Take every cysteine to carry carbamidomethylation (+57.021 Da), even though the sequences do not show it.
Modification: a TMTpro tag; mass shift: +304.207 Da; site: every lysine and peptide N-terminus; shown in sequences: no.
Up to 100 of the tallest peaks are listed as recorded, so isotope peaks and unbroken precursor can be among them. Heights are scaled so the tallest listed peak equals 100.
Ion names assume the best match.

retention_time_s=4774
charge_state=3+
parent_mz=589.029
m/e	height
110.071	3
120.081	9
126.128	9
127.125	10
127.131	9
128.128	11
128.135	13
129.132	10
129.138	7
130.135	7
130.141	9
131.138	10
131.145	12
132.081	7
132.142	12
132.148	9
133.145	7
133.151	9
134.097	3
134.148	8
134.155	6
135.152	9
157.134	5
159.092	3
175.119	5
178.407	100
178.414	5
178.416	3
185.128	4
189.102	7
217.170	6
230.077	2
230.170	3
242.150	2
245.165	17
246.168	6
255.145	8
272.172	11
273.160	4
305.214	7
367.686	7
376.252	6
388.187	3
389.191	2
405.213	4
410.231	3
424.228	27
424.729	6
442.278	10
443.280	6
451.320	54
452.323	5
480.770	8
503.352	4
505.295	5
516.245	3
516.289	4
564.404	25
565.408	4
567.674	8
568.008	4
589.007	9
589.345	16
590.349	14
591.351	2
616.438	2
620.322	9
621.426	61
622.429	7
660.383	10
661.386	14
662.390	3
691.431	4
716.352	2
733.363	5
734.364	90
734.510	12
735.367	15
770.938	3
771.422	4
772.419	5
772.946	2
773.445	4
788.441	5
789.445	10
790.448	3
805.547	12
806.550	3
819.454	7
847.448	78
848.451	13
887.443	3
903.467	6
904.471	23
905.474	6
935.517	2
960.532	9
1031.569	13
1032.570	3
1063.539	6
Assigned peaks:
451.32	y1
564.40	y2
621.43	y3
734.51	y4
805.55	y5
376.25	b1
505.30	b2
620.32	b3
734.36	b4
847.45	b5
960.53	b6
1031.57	b7
716.35	b4-H2O
819.45	a5
157.13	internal LA-CO
185.13	internal LA
230.08	internal DN
242.15	internal ALG
305.21	tag ion
126.13	reporter ion
127.13	reporter ion
127.13	reporter ion
128.13	reporter ion
128.14	reporter ion
129.13	reporter ion
129.14	reporter ion
130.14	reporter ion
130.14	reporter ion
131.14	reporter ion
131.15	reporter ion
132.14	reporter ion
132.15	reporter ion
133.15	reporter ion
133.15	reporter ion
134.15	reporter ion
134.16	reporter ion
135.15	reporter ion
452.32	y1 13C
565.41	y2 13C
622.43	y3 13C
735.37	b4 13C
806.55	y5 13C
848.45	b5 13C
1032.57	b7 13C
Putative peptide: AEDNLLALGLK
How sure: almost certain, 99%
Also possible: none found
Calculated monoisotopic mass: 1764.0642 Da
Intensity explained: 57%
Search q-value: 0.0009
Neutral mass: 1764.065 Da
Residues the ladder does not order: none

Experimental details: Organism(s): Homo sapiens. Recorded for this sample: strain: HCT116; material: cell lysate; extract: soluble fraction after 48-58 °C heat gradient; multiplexed treatments: water control, O-acetyl-ADP-ribose, ADP-ribose, nicotinamide, NAD, AMP (1 mM each). Protease for the digest: trypsin. Acquisition details: instrument Orbitrap Fusion Lumos, fragmentation HCD.